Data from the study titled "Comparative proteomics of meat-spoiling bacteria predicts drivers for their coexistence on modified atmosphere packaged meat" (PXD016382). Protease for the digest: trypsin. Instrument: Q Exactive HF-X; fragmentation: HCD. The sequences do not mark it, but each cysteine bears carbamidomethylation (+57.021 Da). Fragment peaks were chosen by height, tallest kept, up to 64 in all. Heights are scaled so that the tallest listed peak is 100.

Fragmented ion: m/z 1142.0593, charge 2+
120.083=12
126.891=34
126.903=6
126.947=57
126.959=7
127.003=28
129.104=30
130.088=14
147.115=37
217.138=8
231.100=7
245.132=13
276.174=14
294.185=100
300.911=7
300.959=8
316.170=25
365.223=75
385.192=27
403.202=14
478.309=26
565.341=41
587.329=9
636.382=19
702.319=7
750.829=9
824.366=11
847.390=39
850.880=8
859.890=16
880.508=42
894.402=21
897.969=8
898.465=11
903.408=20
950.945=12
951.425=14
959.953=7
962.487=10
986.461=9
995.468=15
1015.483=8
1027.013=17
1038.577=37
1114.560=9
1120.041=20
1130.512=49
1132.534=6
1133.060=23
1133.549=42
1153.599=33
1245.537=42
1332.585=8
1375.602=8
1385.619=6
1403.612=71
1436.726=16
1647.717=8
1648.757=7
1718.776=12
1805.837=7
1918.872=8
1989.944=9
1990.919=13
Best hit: TEEETTRPADDSAPFASLAFK
How sure: 0.99
Other contenders: none
Elemental formula: C99H151N25O37
Calculated monoisotopic mass: 2282.0703 Da
Cleavages seen: 16 of 20
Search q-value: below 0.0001
Residues whose order the peaks leave open: T1-E2, T5-R7, P8-A9
Annotation: {"147.115": "y1", "294.185": "y2", "365.223": "y3", "478.309": "y4", "565.341": "y5", "636.382": "y6", "880.508": "y8", "1038.577": "y10", "1153.599": "y11", "1436.726": "y14", "897.969": "y17 2+", "962.487": "y18 2+", "1027.013": "y19 2+", "231.100": "b2", "847.390": "b7", "1015.483": "b9", "1130.512": "b10", "1245.537": "b11", "1332.585": "b12", "1403.612": "b13", "750.829": "b14 2+", "824.366": "b15 2+", "1718.776": "b16", "859.890": "b16 2+", "903.408": "b17 2+", "959.953": "b18 2+", "1989.944": "b19", "995.468": "b19 2+", "129.104": "y1-H2O", "130.088": "y1-NH3", "276.174": "y2-H2O", "850.880": "b16-H2O 2+", "894.402": "b17-H2O 2+", "950.945": "b18-H2O 2+", "986.461": "b19-H2O 2+", "1133.060": "precursor-H2O 2+", "1133.549": "precursor-NH3 2+", "217.138": "int(PF-CO)", "245.132": "int(PF)", "316.170": "int(APF)", "403.202": "int(SAPF)", "587.329": "int(PFASLA)", "120.083": "immonium F", "898.465": "y17 2+ isotope"}